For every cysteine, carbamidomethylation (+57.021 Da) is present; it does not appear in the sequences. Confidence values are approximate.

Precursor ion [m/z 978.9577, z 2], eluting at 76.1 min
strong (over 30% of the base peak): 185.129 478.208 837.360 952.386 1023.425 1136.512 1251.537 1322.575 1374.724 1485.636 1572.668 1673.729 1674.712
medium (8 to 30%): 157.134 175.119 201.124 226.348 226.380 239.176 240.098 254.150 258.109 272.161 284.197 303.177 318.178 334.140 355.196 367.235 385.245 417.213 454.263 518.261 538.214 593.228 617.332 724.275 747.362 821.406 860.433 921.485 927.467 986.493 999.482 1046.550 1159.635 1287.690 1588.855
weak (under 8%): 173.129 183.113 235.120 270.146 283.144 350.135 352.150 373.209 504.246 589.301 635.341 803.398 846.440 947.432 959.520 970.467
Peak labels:
318.178 y3 +GNK
478.208 y4 +C
724.275 y6 +MD
837.360 y7 +L
952.386 y8 +D
1023.425 y9 +A
1136.512 y10 +I
1251.537 y11 +D
1322.575 y12 +A
1485.636 y13 +Y
1572.668 y14 +S
1673.729 y15 +T
185.129 b2 +LA
284.197 b3 +V
385.245 b4 +T
635.341 b6 +SY
821.406 b8 +AD
367.235 b4-H2O
454.263 b5-H2O
617.332 b6-H2O
803.398 b8-H2O
157.134 a2
173.129 int VT-CO
183.113 int VT-H2O
201.124 int VT
254.150 int AVT-H2O
272.161 int AVT
334.140 int TSY-H2O
350.135 int YAD
352.150 int TSY
Peptide: LAVTSYADIADLMDCGNK
Certainty: firm, 99%
Runners-up: -
PTMs: only the fixed ones
Monoisotopic mass: 1955.8969 Da
Precursor error: +2.0 ppm
Intensity explained: 67%
Bond coverage: 13 of 17
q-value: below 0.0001
Protein: Kinesin-like protein KIF1C (KIF1C, O43896)
Location: 184-201
Taxon: Homo sapiens
Precursor neutral mass: 1955.901 Da

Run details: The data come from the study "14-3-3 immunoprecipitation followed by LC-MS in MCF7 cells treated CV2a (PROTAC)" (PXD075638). Derived from Homo sapiens. Conditions of this sample: strain: MCF7; material: cells; extract: pan-14-3-3 immunoprecipitation. For digestion, trypsin was used. The peptide ions were fragmented by HCD; the mass spectrometer was Orbitrap Exploris 480.